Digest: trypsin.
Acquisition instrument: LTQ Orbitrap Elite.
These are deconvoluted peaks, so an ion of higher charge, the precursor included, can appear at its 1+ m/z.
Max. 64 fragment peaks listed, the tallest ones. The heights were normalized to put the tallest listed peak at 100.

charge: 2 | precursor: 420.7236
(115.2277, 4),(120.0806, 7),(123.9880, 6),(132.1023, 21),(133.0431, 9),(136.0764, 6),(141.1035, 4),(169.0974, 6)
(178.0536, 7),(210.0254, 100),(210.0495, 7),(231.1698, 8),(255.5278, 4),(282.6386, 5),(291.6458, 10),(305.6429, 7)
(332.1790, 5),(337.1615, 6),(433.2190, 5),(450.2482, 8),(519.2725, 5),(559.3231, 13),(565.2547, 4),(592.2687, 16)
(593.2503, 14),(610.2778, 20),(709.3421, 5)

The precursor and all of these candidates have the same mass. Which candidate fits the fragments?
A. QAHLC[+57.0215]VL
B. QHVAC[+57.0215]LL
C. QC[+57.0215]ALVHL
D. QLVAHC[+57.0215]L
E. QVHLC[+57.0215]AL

Answer A: QAHLC[+57.0215]VL. Matched b and y fragment ions: 7 for A, 2 for B, 2 for C, 2 for D and 2 for E.

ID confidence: probable
Labelled peaks:
* 132.10 = y1
* 610.28 = b5
* 592.27 = b5-H2O
* 593.25 = b5-NH3
* 133.04 = C(cam) immonium
* 450.25 = b4
* 231.17 = y2
* 305.64 = b5(2+)
* 337.16 = b3
* 433.22 = b4-NH3
* 709.34 = b6